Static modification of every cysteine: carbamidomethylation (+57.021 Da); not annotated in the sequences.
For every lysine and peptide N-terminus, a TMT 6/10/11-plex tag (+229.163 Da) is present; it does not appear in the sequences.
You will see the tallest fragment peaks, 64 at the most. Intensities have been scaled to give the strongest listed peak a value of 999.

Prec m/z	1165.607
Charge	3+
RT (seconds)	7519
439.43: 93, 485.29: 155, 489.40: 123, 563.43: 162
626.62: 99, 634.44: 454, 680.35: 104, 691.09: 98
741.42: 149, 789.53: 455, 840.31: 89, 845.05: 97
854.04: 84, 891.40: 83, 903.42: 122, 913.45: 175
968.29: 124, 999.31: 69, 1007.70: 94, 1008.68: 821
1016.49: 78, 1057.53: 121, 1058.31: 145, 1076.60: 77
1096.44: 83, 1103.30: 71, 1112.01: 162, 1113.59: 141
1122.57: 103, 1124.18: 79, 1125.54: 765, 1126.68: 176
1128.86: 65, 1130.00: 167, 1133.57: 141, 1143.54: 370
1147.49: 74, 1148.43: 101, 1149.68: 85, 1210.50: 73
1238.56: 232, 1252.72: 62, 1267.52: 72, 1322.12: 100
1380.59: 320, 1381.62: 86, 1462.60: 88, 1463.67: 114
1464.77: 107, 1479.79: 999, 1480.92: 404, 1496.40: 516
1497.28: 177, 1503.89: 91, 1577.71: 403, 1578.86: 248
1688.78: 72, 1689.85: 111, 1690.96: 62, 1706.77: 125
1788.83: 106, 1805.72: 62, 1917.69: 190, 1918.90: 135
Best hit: no peptide assigned

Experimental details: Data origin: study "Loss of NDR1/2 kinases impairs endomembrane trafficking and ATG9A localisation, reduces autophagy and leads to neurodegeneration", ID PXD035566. Taxon: Mus musculus. Sample conditions: strain: C57BL/6J background; material: hippocampus; time: postnatal day 20; extract: total proteome (phospho-enrichment flow-through), high-pH reversed-phase fraction; tmt mix: 5 control and 5 Ndr1/2 double knockout hippocampi; fraction: high-pH fraction 4. Proteolysis: trypsin. Instrument: Orbitrap Eclipse (fragmentation by CID). Expect fragment mass errors of up to 0.5 m/z.